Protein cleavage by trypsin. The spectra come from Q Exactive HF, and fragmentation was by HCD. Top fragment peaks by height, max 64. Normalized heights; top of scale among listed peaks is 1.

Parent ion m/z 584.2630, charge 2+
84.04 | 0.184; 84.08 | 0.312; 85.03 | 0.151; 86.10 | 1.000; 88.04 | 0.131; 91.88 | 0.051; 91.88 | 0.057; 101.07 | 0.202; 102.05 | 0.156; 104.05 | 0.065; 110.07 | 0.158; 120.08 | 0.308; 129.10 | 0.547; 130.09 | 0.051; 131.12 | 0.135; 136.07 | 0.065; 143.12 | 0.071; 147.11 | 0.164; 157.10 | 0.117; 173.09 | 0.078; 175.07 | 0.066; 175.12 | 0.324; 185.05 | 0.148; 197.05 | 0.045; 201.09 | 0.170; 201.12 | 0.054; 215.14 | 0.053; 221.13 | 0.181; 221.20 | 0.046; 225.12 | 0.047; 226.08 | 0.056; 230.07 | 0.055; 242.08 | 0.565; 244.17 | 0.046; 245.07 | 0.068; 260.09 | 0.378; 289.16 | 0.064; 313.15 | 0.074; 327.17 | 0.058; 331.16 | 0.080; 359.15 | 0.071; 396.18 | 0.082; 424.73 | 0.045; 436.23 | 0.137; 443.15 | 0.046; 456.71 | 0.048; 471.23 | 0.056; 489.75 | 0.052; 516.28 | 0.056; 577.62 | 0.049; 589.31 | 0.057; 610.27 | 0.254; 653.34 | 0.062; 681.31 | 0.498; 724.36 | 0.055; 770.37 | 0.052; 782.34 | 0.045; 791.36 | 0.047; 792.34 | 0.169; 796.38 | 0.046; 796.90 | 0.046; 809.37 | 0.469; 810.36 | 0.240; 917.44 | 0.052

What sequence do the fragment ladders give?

Charge 2+ and m/z 584.2630 put the neutral mass of the precursor at 1166.511 Da.

Reading from the C-terminal end, the y series starts at water plus a proton (19.018):
y1 175.12: +156.10 = R
y2 289.16: +114.04 = N
y3 436.23: +147.07 = F
y4 610.27: +174.04 = C(+71.04)
y5 681.31: +71.04 = A
y6 809.37: +128.06 = Q
Between the last y ion and the whole peptide (MH+): 358.15 = a gap (residues unknown)

b series, N-terminal residue first, counted from a proton (1.007):
b? 260.09: +259.08 = perhaps M + Q (order unknown)
b? 359.15: +99.06 = V

Combined: {259.08}VQAC[+71.0371]FNR. These steps give only the mass of each gap.

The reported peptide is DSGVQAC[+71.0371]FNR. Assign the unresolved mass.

259.08 = DSG (calculated 259.080)
Peptide mass: 1166.514 Da (calculated).

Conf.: secure, 99%
Fragment assignments: 84.04 immonium Q-NH3; 88.04 a(1); 101.07 immonium Q; 120.08 immonium F; 175.07 a(2); 175.12 y(1); 185.05 b(2)-H2O; 242.08 b(3)-H2O; 260.09 b(3); 289.16 y(2); 331.16 a(4); 359.15 b(4); 436.23 y(3); 610.27 y(4); 681.31 y(5); 792.34 y(6)-NH3; 809.37 y(6)